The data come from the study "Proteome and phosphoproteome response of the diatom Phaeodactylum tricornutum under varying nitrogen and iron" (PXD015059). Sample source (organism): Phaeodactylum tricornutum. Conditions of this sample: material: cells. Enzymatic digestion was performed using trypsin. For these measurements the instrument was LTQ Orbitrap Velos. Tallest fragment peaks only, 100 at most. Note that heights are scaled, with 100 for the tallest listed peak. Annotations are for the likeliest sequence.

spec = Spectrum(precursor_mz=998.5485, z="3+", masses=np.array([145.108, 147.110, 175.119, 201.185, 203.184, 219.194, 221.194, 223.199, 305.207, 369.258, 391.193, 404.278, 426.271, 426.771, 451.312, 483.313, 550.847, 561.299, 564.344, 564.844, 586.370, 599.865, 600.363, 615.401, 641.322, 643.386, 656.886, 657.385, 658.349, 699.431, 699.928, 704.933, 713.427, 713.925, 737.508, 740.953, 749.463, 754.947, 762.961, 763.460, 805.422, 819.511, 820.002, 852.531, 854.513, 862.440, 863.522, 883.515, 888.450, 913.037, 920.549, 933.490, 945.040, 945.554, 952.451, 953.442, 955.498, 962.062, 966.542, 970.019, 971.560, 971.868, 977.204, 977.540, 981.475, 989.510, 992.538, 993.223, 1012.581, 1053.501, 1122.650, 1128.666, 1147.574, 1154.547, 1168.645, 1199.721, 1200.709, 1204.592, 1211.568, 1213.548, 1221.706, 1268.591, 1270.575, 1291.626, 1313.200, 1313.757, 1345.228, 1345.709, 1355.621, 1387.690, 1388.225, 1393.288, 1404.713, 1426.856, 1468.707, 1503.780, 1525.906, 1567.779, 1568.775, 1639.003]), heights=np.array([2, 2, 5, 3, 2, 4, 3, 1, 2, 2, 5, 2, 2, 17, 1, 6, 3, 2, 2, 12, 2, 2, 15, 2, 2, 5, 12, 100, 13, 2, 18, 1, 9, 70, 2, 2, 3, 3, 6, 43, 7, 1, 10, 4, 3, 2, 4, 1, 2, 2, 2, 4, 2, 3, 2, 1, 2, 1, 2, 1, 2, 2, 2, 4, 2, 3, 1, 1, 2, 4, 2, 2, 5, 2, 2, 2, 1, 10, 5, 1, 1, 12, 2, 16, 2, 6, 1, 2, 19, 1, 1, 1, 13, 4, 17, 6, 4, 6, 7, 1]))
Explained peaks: 175.119 y1, 391.193 y3, 561.299 y5, 658.349 y6, 805.422 y7, 952.451 y8, 1053.501 y9, 1154.547 y10, 1211.568 y11, 1268.591 y12, 1355.621 y13, 1468.707 y14, 1567.779 y15, 737.508 b1, 369.258 b1++, 852.531 b2, 426.771 b2++, 483.313 b3++, 1128.666 b4, 564.844 b4++, 1199.721 b5, 600.363 b5++, 1313.757 b6, 657.385 b6++, 1426.856 b7, 713.925 b7++, 1525.906 b8, 763.460 b8++, 1639.003 b9, 820.002 b9++, 863.522 b10++, 920.549 b12++, 1168.645 b16++, 641.322 y6-NH3, 888.450 y8-CH4SO, 1147.574 y11-CH4SO, 1204.592 y12-CH4SO, 1291.626 y13-CH4SO, 1404.713 y14-CH4SO, 1503.780 y15-CH4SO, 754.947 b8-NH3++, 854.513 b10-H2O++, 883.515 b11-NH3++, 962.062 b13-H2O++, 1012.581 b14-H2O++, 977.204 p-CH4SO+++, 992.538 p-H2O+++, 977.540 p-CH4SO+++ iso1, 1568.775 y15 iso1
Call: [iTRAQ8plex]-K[iTRAQ8plex]DLYANIVLSGGTTM[Oxidation]FPGISER
Conf.: near certain
PTMs: an iTRAQ 8-plex tag on the N-terminus, an iTRAQ 8-plex tag on K1 and oxidation on M15
Intensity explained: 78%
Cleavages seen: 19 of 21
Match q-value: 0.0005
Neutral mass: 2992.624 Da
Stretches of unproven order: G18-I19, S20-E21